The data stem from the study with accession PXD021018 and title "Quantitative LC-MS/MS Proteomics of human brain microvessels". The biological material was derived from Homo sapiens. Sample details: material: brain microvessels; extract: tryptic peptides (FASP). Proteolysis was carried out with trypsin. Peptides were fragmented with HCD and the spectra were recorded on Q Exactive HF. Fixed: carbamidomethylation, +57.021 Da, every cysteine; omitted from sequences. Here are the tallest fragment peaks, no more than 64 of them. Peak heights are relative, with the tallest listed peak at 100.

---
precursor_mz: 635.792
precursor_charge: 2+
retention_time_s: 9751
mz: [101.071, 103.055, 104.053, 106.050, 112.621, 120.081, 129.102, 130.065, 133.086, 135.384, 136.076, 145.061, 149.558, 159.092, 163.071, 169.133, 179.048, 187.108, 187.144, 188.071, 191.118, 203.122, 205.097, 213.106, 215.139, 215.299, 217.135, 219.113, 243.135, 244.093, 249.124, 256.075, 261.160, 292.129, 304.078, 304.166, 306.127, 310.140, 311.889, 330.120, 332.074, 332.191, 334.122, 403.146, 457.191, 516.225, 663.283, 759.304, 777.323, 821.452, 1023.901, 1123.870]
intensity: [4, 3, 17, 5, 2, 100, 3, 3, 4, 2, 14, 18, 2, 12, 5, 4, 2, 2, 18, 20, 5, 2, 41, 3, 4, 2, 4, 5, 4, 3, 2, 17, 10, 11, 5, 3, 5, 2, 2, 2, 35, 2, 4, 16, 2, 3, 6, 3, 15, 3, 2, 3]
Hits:
* M[Oxidation]WSIENIAFGS - 90%
* MW[Oxidation]SIENIAFGS - 10%
Too few site-determining ions to place the modification firmly.
Formula: C57H83N13O18S | From protein: Nicotinamide phosphoribosyltransferase (NAMPT, P43490) | Position in protein: 372-382 | Specificity: one end was not made by the enzyme | Order taken from the database: M1-W2, S3-E5, I7-A8
Peaks accounted for for the leading candidate:
104.053 → Imm-M
106.050 → y1+
120.081 → Imm-F
145.061 → y2-H2O+
159.092 → Imm-W
163.071 → y2+
191.118 → int. AF-CO
205.097 → int. FG
215.139 → int. IE-CO
219.113 → int. AF
243.135 → int. IE
244.093 → int. EN
292.129 → y3-H2O+
306.127 → a2+
310.140 → y3+
334.122 → b2+
403.146 → b3-H2O+
516.225 → b4-H2O+
663.283 → b5+
777.323 → b6+